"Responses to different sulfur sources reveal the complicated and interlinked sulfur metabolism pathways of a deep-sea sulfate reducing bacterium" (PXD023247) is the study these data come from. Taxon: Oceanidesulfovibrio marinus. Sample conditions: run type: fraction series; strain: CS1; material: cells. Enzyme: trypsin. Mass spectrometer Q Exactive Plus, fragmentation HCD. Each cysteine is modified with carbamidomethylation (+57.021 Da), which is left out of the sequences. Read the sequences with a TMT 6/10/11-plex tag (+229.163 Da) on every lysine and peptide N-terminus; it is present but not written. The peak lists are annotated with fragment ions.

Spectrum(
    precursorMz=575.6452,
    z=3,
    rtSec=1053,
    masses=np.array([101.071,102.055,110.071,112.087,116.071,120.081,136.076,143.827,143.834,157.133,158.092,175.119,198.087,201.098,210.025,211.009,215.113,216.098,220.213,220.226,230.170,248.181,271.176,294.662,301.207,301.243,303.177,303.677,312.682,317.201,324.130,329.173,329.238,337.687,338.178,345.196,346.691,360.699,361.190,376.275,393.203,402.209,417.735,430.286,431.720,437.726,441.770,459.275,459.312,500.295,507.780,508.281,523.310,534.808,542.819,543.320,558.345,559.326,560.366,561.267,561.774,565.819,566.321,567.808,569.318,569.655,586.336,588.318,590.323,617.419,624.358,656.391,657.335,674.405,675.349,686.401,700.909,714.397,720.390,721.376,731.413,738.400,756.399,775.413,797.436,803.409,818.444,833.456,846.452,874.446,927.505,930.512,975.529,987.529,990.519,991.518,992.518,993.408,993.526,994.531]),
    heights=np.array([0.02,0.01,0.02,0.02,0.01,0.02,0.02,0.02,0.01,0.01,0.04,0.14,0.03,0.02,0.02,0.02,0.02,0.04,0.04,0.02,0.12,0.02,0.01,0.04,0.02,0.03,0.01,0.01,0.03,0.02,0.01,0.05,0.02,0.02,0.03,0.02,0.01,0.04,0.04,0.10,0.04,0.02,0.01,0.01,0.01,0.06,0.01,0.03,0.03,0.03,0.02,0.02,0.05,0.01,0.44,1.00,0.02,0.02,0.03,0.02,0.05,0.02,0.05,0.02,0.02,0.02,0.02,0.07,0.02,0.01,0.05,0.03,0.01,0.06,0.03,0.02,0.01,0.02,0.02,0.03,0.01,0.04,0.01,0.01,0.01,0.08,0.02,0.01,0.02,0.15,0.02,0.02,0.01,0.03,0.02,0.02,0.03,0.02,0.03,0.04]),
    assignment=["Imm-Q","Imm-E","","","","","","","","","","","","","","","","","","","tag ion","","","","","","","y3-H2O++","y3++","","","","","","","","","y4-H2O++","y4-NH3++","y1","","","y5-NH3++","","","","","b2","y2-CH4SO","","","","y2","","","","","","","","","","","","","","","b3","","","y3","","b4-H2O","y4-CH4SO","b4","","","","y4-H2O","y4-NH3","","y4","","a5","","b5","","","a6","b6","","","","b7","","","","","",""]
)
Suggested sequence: TQESQALNTM(ox)K
How sure: 0.99
Alternative assignments: none found
Modified residues: oxidation on M10
Bonds covered: 9 of 10
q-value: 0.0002
From protein: MBL fold metallo-hydrolase (DQK91_08175, A0A6P1ZHB3)
Location: 332-342
Taxon: Oceanidesulfovibrio marinus
Stretches of unproven order: T1-Q2